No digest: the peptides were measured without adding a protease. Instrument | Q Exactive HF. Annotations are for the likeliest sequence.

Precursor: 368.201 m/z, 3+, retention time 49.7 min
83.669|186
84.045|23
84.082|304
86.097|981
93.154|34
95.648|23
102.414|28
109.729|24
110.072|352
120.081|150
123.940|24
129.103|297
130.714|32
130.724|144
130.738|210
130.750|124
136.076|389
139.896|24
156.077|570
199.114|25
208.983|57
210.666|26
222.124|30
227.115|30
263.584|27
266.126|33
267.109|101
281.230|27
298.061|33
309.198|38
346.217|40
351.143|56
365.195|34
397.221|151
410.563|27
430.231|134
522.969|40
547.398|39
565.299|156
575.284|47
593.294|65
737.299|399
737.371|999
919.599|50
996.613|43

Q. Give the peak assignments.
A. 156.077 y1 +H, 397.221 y3 +LQ, 199.114 y3²⁺, 430.231 b4, 593.294 b5 +Y, 266.126 y2-H2O, 267.109 y2-NH3, 575.284 b5-H2O, 565.299 a5, 84.045 imm(Q-NH3), 84.082 imm(K-NH3), 86.097 imm(L/I), 110.072 imm(H), 136.076 imm(Y)

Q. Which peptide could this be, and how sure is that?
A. KVSDYILQH
Match confidence: 98%

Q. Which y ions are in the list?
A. y1 and y3.

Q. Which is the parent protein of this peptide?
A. Astrotactin-2 (ASTN2, O75129), residues 1097 to 1105.

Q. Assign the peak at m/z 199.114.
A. m/z 199.114 is due to y3²⁺, that is, the last 3 residues (LQH), charge 2+.

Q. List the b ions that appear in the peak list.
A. b4 and b5.